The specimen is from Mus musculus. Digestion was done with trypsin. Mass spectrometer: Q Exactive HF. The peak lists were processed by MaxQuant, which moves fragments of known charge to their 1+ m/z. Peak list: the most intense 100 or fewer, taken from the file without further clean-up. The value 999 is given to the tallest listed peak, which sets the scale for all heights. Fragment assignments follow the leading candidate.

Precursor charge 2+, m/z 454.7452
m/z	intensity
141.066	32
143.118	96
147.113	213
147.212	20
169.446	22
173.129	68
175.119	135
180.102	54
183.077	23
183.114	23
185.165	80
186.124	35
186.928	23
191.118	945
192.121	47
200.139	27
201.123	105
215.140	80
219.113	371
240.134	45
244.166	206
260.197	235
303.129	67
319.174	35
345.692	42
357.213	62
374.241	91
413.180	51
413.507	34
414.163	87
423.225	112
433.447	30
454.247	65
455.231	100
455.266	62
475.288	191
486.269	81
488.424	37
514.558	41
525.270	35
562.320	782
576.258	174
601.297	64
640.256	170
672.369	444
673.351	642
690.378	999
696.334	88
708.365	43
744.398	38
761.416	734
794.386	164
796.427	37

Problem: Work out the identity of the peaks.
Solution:
- 147.113: y1 +K
- 260.197: y2 +L
- 374.241: y3 +N
- 475.288: y4 +T
- 562.320: y5 +S
- 690.378: y6 +Q
- 345.692: y6(2+)
- 761.416: y7 +A
- 219.113: b2 +FA
- 357.213: y3-NH3
- 672.369: y6-H2O
- 673.351: y6-NH3
- 191.118: a2
- 319.174: a3
- 303.129: internal-STN
- 192.121: a2 isotope

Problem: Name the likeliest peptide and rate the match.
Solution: FAQSTNLK (0.99)

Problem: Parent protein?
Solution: Transcriptional repressor protein YY1 (Yy1, Q00899), residues 394 to 401 (other genes whose proteins hold it: 1).

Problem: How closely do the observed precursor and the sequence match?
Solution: That is an error of -0.5 ppm, since the calculated m/z is 454.7454.

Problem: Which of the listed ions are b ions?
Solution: b2.